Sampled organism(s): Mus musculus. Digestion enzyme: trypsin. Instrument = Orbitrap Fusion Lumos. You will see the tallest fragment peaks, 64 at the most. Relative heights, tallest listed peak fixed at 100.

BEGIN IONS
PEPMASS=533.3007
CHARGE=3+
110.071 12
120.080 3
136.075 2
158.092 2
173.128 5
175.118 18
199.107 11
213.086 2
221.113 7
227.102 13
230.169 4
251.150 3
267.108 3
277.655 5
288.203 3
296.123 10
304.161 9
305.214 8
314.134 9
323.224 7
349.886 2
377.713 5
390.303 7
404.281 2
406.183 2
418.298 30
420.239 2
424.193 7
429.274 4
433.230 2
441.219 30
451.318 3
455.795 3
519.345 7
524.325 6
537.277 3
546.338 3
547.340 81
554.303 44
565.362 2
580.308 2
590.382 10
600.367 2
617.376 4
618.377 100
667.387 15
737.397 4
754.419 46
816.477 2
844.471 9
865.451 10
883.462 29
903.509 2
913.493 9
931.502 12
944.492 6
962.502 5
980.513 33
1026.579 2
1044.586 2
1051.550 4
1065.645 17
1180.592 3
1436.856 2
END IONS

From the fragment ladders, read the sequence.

The precursor m/z of 533.3007 at charge 3+ translates to a neutral mass of 1596.880 Da.

Reading from the C-terminal end, the y series starts at water plus a proton (19.018):
y1 175.118: +156.100 = R
y2 304.161: +129.043 = E
y3 441.219: +137.058 = H
y4 554.303: +113.084 = L/I
y5 667.387: +113.084 = L/I
y6 754.419: +87.032 = S
y7 883.462: +129.043 = E
y8 980.513: +97.051 = P
y9 1051.550: +71.037 = A
y10 1180.592: +129.042 = E
Gap from the last y ion to MH+: 417.30 = L/I with the terminal +304.21

Start at 1.007 (a proton) and follow the b series from the N-terminus:
b1 418.298: +417.291 = L/I with the terminal +304.21
b2 547.340: +129.042 = E
b3 618.377: +71.037 = A
b5 844.471: +226.094 = a gap consistent with E + P
b6 931.502: +87.031 = S
b7 1044.586: +113.084 = L/I

matched_peptide = [TMTpro]-LEAPESILHER; calculated_mass = 1596.880 Da. The mass differences alone cannot distinguish L from I.

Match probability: 0.99
Fragment matches:
175.118  y1
304.161  y2
441.219  y3
221.113  y3 2+
554.303  y4
277.655  y4 2+
667.387  y5
754.419  y6
377.713  y6 2+
883.462  y7
980.513  y8
1051.550  y9
1180.592  y10
418.298  b1
547.340  b2
618.377  b3
844.471  b5
931.502  b6
1044.586  b7
158.092  y1-NH3
424.193  y3-NH3
537.277  y4-NH3
737.397  y6-NH3
865.451  y7-H2O
433.230  y7-H2O 2+
962.502  y8-H2O
600.367  b3-H2O
913.493  b6-H2O
1026.579  b7-H2O
390.303  a1
519.345  a2
590.382  a3
816.477  a5
903.509  a6
199.107  int PE-CO
227.102  int PE
251.150  int LH
267.108  int HE
296.123  int PES-H2O
314.134  int PES
110.071  imm H
305.214  cleaved tag